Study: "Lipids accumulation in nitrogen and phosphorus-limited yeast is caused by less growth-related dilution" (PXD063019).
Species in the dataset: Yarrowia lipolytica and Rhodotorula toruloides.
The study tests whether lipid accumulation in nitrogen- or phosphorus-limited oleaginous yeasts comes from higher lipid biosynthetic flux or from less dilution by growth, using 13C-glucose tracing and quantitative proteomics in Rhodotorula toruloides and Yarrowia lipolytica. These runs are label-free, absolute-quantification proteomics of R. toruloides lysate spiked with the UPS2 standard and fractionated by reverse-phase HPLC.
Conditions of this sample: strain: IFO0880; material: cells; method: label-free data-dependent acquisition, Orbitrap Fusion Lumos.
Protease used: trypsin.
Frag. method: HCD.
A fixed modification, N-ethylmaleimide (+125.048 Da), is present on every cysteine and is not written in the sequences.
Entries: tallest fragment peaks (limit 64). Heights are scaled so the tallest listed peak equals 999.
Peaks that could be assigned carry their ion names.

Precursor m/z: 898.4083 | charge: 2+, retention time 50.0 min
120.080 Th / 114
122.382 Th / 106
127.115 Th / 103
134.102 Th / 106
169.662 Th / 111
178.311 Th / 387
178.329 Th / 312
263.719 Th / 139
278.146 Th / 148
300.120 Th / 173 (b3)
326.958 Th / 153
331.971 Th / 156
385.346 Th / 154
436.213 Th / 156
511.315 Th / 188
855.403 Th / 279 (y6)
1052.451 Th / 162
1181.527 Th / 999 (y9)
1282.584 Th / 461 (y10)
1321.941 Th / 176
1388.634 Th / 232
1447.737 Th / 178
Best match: PSDTLTPNDHACLMR
Certainty: fairly confident
Mods: only the fixed ones | Chemical formula: C74H118N22O26S2 | Calculated monoisotopic mass: 1794.8029 Da | Precursor mass error: -0.5 ppm | Backbone bonds with an ion: 4 of 14 | Protein: Mitochondrial import inner membrane translocase subunit TIM13 (FGENESH: predicted gene_13.277, A0A0K3CTN8) | Protein positions: 178-192 | Taxon: Rhodotorula toruloides | Neutral mass: 1794.802 Da | Order not shown by the fragments: P1-D3, T4-L5, P7-D9, H10-R15